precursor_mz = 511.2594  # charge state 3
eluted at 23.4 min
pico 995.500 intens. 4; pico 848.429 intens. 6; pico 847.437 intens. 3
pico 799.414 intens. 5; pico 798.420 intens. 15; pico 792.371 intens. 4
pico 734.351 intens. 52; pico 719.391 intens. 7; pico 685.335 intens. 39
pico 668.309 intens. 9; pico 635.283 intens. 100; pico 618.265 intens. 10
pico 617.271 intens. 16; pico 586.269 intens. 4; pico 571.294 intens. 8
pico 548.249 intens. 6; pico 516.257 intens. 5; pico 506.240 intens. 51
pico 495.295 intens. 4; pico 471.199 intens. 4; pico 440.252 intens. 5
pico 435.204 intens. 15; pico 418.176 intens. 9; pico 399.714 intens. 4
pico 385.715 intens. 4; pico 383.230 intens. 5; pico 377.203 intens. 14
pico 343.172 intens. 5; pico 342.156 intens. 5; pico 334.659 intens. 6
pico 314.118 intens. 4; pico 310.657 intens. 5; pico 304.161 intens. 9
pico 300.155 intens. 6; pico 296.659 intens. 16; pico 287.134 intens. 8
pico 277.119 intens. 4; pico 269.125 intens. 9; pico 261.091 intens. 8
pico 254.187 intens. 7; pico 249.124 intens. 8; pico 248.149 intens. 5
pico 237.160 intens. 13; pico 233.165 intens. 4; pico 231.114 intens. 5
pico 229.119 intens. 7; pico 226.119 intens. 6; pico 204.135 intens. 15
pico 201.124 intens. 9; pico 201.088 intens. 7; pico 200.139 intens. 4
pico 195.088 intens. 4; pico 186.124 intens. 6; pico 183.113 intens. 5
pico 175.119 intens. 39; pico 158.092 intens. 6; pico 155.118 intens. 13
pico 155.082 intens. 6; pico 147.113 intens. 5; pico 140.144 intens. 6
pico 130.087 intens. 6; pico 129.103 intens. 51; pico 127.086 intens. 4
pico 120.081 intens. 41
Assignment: [Delta:H(2)C(2)]-VKEGMNIVEAMER
Match confidence: high
Modifications: an acetaldehyde adduct on the N-terminus | Monoisotopic mass: 1530.7534 Da | Error: +1.9 ppm | Intensity explained: 61% | Cleavages seen: 11 of 12 | From protein: Peptidyl-prolyl cis-trans isomerase A (PPIA, P62937) | Order not shown by the fragments: V1-K2
Peak assignments: 635.283 -> y_5, 734.351 -> y_6, 506.240 -> y_4, 175.119 -> y_1, 685.335 -> b_6, 617.271 -> y_5-H2O, 435.204 -> y_3, 798.420 -> b_7, 237.160 -> b_2-NH3, 668.309 -> b_6-NH3, 304.161 -> y_2, 418.176 -> y_3-NH3, 201.124 -> VE-CO internal, 571.294 -> b_5, 287.134 -> y_2-NH3, 261.091 -> ME internal, 201.088 -> EA internal, 229.119 -> VE internal, 254.187 -> b_2, 334.659 -> b_6-NH3^2, 158.092 -> y_1-NH3, 300.155 -> VEA internal, 343.172 -> b_6^2, 383.230 -> b_3, 183.113 -> b_3-H2O^2, 440.252 -> b_4, 399.714 -> b_7^2, 847.437 -> y_7

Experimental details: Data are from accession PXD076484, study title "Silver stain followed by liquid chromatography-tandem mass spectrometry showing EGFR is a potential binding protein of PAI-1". Sample species: Homo sapiens. enzyme=trypsin. The instrument was Q Exactive Plus, and the fragmentation method was HCD.